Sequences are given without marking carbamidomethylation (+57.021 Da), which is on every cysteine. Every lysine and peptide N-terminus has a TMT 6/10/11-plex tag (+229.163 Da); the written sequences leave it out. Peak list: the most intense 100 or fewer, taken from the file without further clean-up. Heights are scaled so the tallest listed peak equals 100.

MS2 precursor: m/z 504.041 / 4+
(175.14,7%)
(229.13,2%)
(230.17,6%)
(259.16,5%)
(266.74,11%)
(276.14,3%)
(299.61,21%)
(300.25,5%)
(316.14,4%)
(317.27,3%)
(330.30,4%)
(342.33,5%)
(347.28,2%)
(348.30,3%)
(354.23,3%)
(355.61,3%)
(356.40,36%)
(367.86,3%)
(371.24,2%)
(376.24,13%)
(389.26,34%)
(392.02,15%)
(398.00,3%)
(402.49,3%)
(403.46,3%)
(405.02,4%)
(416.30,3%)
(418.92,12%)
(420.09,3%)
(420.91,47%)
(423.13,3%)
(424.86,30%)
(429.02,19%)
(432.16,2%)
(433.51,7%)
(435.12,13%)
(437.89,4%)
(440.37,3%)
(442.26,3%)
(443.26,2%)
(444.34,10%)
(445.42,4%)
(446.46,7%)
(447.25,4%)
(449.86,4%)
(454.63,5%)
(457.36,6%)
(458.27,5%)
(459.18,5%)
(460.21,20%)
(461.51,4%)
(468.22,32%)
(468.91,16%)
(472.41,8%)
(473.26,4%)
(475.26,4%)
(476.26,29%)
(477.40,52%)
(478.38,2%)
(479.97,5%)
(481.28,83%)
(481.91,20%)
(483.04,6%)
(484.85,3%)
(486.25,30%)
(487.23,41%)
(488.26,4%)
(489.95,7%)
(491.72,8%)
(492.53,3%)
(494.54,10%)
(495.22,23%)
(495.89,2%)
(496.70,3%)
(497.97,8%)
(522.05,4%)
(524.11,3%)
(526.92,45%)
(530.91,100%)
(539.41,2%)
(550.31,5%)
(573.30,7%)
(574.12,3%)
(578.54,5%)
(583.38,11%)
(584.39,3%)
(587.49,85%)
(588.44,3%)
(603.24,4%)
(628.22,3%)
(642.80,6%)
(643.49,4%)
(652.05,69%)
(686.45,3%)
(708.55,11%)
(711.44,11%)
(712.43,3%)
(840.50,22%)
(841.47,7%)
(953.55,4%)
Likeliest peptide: TLGPLELVLNTPSHHR
Probability correct: 0.99
Other contenders: none
Modifications: only the fixed ones
Matched intensity: 53%
Backbone bonds with an ion: 8 of 15
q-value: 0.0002
Stretches of unproven order: T1-L2, G3-P4, N10-H15
Fragment annotation:
- 530.91: y9²⁺
- 587.49: y10²⁺
- 481.28: y8²⁺
- 652.05: y11²⁺
- 477.40: b7²⁺
- 420.91: b6²⁺
- 526.92: b8²⁺
- 356.40: b5²⁺
- 424.86: y7²⁺
- 840.50: b6
- 392.02: y10³⁺
- 435.12: y11³⁺
- 583.38: b9²⁺
- 711.44: b5
- 708.55: y12²⁺
- 444.34: b2
- 841.47: b6 M+1
- 175.14: y1
- 953.55: b7
- 445.42: b2 M+1
- 712.43: b5 M+1

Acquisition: Organism of origin: Rattus norvegicus. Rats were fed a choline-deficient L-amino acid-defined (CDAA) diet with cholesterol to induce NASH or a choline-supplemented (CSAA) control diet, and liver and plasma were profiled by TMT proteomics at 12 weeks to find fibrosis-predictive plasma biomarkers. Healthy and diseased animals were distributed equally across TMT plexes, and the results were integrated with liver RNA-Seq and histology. Recorded for this sample: strain: Han Wistar (RjHan:WI); time: 12 weeks on diet; diet: CDAA and CSAA animals mixed in one TMT plex. Enzymatic digestion was performed using trypsin. Setup: Orbitrap Fusion Lumos, CID. Fragment masses are of low resolution, good to about 0.5 m/z.